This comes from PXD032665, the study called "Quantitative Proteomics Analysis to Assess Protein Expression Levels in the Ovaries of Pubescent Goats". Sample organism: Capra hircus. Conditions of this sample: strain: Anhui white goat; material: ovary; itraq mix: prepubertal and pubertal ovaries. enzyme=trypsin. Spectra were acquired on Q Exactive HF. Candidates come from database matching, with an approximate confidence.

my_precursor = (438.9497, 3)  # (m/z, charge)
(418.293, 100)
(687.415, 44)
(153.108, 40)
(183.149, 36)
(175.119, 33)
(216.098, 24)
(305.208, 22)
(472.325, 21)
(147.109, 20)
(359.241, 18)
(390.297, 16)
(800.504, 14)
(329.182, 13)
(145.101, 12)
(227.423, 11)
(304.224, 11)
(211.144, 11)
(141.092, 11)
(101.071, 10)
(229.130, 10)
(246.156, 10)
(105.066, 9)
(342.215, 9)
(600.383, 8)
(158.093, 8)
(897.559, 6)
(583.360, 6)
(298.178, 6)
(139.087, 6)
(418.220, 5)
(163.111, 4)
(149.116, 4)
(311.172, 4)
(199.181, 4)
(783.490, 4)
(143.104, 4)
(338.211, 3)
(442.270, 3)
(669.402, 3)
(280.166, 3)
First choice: (itraq8)-IPLSQLLAR 99%
PTMs: an iTRAQ 8-plex tag on the N-terminus; Monoisotopic mass: 1313.8338 Da; Intensity explained: 68%; Cleavages seen: 8 of 8; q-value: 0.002
Fragment assignments: 101.071 immonium Q, 158.093 y1-NH3, 175.119 y1, 183.149 internal-PL-CO, 211.144 internal-PL, 216.098 internal-SQ, 229.130 y2-NH3, 246.156 y2, 280.166 internal-PLS-H2O, 298.178 internal-PLS, 311.172 internal-LSQ-H2O, 329.182 internal-LSQ, 342.215 y3-NH3, 359.241 y3, 418.293 b1, 442.270 internal-LSQL, 472.325 y4, 583.360 y5-NH3, 600.383 y5, 669.402 y6-H2O, 687.415 y6, 800.504 y7, 897.559 y8